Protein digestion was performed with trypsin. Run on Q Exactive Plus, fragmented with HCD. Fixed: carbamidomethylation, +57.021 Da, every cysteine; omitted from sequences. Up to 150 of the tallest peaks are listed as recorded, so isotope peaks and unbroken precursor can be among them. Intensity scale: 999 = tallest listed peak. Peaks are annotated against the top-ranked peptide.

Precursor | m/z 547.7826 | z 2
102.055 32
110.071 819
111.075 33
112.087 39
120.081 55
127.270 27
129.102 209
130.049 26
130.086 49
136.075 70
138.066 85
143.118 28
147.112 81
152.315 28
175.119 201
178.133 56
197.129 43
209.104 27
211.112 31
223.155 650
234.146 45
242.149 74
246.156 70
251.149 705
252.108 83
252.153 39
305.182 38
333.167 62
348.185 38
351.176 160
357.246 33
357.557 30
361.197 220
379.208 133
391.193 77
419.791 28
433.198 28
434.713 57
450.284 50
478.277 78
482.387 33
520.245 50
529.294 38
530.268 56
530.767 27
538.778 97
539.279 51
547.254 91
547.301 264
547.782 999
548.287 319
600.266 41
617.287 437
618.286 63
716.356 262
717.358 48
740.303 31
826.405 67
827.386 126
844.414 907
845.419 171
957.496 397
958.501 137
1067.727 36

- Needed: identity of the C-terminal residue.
  Arginine [R].

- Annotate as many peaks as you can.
  175.12	y1+ +R
391.19	y3+ +SE
617.29	y5+ +PE
716.36	y6+ +V
844.41	y7+ +Q
957.50	y8+ +L
251.15	b2+ +HL
379.21	b3+ +Q
478.28	b4+ +V
252.11	y4-NH3++
600.27	y5-NH3+
826.41	y7-H2O+
827.39	y7-NH3+
361.20	b3-H2O+
223.16	a2+
450.28	a4+
538.78	precursor-H2O++
547.78	precursor++
197.13	int. VP
242.15	int. LQ
102.06	imm E
110.07	imm H
112.09	imm R-NH3
111.08	imm H isotope
252.15	b2+ isotope
539.28	precursor-H2O++ isotope
548.29	precursor++ isotope
618.29	y5+ isotope
717.36	y6+ isotope
845.42	y7+ isotope
958.50	y8+ isotope

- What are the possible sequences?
  HLQVPESER
Confidence: 99%